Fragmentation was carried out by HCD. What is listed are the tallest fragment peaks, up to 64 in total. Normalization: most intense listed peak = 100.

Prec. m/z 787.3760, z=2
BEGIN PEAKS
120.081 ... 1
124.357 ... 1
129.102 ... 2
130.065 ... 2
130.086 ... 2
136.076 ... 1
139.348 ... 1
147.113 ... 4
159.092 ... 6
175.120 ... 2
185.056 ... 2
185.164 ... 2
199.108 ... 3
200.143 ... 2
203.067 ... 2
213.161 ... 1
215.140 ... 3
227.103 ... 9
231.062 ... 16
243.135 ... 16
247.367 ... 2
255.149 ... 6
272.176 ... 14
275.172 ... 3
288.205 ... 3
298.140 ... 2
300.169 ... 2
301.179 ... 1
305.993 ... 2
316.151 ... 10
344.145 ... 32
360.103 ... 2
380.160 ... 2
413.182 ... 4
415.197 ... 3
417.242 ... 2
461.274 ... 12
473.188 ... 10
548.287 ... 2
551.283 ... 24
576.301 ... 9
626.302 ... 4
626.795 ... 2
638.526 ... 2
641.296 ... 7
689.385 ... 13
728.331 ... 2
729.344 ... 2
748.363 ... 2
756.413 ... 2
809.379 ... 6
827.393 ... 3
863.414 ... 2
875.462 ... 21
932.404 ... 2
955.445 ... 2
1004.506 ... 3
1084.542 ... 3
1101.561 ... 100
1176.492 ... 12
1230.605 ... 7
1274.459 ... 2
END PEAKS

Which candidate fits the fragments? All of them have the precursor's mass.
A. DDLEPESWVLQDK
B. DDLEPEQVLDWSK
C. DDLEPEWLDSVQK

Pick C, DDLEPEWLDSVQK.

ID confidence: 0.99
Fragment matches: 1101.561 = y9, 344.145 = b3, 551.283 = y9(2+), 875.462 = y7, 243.135 = int(LE), 231.062 = b2, 272.176 = int(WL-28), 689.385 = y6, 461.274 = y4, 473.188 = b4, 316.151 = a3, 227.103 = int(EP), 576.301 = y5, 641.296 = int(PEWLD), 1230.605 = y10, 159.092 = imm(W), 147.113 = y1, 413.182 = int(PEW), 199.108 = int(EP-28), 215.140 = int(LE-28), 1004.506 = y8, 275.172 = y2, 415.197 = int(WLD), 1084.542 = y9-17, 728.331 = int(PEWLDS), 203.067 = a2, 129.102 = y1-18, 130.086 = y1-17, 300.169 = int(WL)